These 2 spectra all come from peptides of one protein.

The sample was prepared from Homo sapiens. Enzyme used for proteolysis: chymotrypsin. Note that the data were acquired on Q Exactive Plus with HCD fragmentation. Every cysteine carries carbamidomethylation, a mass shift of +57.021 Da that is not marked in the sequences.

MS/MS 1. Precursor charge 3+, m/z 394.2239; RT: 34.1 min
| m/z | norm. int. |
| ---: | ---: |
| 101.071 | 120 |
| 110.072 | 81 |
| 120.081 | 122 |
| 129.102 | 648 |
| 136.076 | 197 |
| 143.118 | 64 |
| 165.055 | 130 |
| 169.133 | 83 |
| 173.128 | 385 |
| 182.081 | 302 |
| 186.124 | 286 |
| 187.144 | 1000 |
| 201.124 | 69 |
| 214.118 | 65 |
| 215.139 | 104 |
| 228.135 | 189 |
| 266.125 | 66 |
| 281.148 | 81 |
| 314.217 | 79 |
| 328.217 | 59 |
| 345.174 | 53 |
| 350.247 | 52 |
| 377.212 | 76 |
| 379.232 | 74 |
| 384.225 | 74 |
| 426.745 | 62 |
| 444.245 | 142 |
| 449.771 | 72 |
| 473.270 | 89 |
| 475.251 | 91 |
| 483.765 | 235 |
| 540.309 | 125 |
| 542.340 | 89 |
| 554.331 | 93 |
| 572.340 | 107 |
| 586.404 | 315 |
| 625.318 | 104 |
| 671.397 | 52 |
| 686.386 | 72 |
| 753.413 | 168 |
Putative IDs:
#1 TLNVKSEKVY, probability 99%
Annotated peaks: [(136.076, "immonium Y"), (182.081, "y1"), (186.124, "NV-CO internal"), (187.144, "a2"), (214.118, "NV internal"), (215.139, "b2"), (228.135, "LN internal"), (281.148, "y2"), (345.174, "KSE internal"), (377.212, "y6(2+)"), (426.745, "y7(2+)"), (444.245, "VKSE internal"), (473.270, "KSEK internal"), (475.251, "y8-NH3(2+)"), (483.765, "y8(2+)"), (540.309, "y9(2+)"), (625.318, "y5"), (753.413, "y6")]

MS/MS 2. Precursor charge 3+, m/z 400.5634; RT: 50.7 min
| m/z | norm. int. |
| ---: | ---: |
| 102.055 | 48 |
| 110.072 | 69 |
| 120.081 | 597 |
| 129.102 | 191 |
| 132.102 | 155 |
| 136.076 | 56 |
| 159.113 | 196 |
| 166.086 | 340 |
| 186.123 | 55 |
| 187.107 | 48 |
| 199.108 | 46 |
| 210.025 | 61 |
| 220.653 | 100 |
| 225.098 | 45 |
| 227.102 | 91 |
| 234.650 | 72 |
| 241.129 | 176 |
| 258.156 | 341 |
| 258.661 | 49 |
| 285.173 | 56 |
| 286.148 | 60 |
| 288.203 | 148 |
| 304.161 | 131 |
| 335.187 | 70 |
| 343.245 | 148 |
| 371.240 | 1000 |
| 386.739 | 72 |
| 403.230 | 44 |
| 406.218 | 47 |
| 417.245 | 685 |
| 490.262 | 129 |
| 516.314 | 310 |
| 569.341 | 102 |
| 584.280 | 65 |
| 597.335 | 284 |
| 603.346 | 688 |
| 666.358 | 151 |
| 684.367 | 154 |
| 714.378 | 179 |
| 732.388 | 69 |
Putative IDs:
#1 TRLPESVERL, probability 99%
Annotated peaks: [(102.055, "immonium E"), (132.102, "y1"), (159.113, "SV-CO internal"), (186.123, "b3(2+)"), (187.107, "SV internal"), (199.108, "PE-CO internal"), (227.102, "PE internal"), (234.650, "b4(2+)"), (241.129, "b2-NH3"), (258.156, "b2"), (258.661, "y4(2+)"), (286.148, "ER internal"), (288.203, "y2"), (343.245, "a3"), (371.240, "b3"), (406.218, "y7-H2O(2+)"), (417.245, "y3"), (516.314, "y4"), (569.341, "a5"), (597.335, "b5"), (603.346, "y5"), (666.358, "b6-H2O"), (684.367, "b6"), (714.378, "y6-H2O"), (732.388, "y6")]

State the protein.
Flotillin-1 (FLOT1, O75955).

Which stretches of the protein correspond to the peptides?
TLNVKSEKVY (47-56), TRLPESVERL (402-411).

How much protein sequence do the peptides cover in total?
20 out of 427 residues (5%).